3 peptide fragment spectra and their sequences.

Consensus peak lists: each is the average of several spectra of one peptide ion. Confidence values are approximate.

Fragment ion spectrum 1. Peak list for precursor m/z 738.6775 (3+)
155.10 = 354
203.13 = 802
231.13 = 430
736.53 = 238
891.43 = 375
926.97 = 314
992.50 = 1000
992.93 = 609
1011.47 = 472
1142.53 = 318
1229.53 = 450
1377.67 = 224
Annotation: 1011.47 = y8; 1142.53 = y9 +M; 1229.53 = y10 +S; 891.43 = y14^2; 926.97 = y15^2 +A; 992.50 = y16^2 +M; 231.13 = b2 +VM; 736.53 = y12-18^2; 203.13 = a2
Proposed peptide: VMMAYELFSMWQNLGEHK
Chance of being right: 0.90
Competing matches: none
Modified residues: none
Calculated mass: 2213.0108 Da

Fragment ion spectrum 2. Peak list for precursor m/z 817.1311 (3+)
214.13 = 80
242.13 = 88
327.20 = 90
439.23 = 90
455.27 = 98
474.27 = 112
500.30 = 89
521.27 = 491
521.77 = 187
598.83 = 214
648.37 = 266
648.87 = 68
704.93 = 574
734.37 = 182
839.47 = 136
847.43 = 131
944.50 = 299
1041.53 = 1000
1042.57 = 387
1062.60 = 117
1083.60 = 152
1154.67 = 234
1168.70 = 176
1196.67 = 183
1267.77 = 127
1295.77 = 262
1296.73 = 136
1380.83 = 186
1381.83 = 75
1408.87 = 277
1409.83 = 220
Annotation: 474.27 = y3 +WIR; 734.37 = y5 +ME; 847.43 = y6 +L; 944.50 = y7 +P; 1041.53 = y8 +P; 521.27 = y8^2; 1154.67 = y9 +L; 214.13 = b2 +VN; 327.20 = b3 +L; 455.27 = b4 +Q; 839.47 = b7 +VER; 1083.60 = b9 +PF; 1196.67 = b10 +L; 598.83 = b10^2; 1295.77 = b11 +V; 648.37 = b11^2; 1408.87 = b12 +L; 704.93 = b12^2; 1168.70 = a10; 1267.77 = a11; 1380.83 = a12; 1042.57 = y8 13C; 1296.73 = b11 13C; 1409.83 = b12 13C
Proposed peptide: VNLQVERPFLVLPPLMEWIR
Chance of being right: 0.99
Competing matches: none
Modified residues: none
Calculated mass: 2448.3715 Da

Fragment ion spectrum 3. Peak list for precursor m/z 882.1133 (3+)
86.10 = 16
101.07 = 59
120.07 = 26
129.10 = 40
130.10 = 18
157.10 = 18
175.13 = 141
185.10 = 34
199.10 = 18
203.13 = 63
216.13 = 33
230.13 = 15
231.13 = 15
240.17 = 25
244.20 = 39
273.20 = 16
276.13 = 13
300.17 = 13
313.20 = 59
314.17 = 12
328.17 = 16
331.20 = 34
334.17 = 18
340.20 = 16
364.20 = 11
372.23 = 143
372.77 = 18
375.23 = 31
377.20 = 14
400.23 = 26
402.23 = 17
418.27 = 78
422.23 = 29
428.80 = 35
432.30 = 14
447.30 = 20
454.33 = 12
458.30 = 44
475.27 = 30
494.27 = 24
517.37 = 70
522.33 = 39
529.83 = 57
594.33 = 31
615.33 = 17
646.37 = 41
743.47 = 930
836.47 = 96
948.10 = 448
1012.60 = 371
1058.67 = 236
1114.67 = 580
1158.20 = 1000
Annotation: 175.13 = y1 +R; 517.37 = y4 +VKD; 646.37 = y5 +E; 743.47 = y6 +P; 372.23 = y6^2; 428.80 = y7^2 +L; 1058.67 = y9 +TT; 529.83 = y9^2; 203.13 = b2 +TT; 331.20 = b3 +Q; 475.27 = b5 +SG; 185.10 = b2-18; 313.20 = b3-18; 458.30 = b5-17; 86.10 = Imm-L/I; 120.07 = Imm-F
Proposed peptide: TTQSGFEGFIKDQFTTLPEVKDR
Chance of being right: 0.90
Competing matches: none
Modified residues: none
Calculated mass: 2643.3180 Da
From protein: Uricase (Uox, P09118)

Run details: In terms of species, the sample is from Rattus norvegicus. Spectra were acquired by CID fragmentation. Fragment tolerance: 0.5 m/z.